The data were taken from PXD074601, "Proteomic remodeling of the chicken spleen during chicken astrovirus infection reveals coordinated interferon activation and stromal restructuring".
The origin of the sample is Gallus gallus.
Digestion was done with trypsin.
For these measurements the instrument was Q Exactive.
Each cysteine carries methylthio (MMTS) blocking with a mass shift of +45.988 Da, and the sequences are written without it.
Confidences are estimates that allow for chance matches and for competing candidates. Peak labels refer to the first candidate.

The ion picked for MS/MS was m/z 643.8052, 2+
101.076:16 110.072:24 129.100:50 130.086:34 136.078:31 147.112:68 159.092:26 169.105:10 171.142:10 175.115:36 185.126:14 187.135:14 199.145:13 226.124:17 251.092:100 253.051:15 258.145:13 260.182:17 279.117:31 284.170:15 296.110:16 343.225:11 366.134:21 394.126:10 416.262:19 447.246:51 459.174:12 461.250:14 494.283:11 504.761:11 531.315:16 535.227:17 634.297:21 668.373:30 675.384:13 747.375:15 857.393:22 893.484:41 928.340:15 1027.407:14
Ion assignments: y1 = 147.112, y5 = 531.315, y6 = 668.373, y8 = 893.484, y8 2+ = 447.246, y9 2+ = 504.761, b3 = 394.126, b8 = 928.340, b9 = 1027.407, y1-NH3 = 130.086, a3 = 366.134, internal PQHGD = 535.227, internal PQHGDV = 634.297, imm H = 110.072, imm Y = 136.078
Call: DYDPQHGDVIK
Match probability: 0.99
Modifications: none; Formula: C56H83N15O20; Calculated mass: 1285.5939 Da; Mass error: +1.5 ppm; Share of listed intensity explained: 43%; Backbone bonds with an ion: 7 of 10; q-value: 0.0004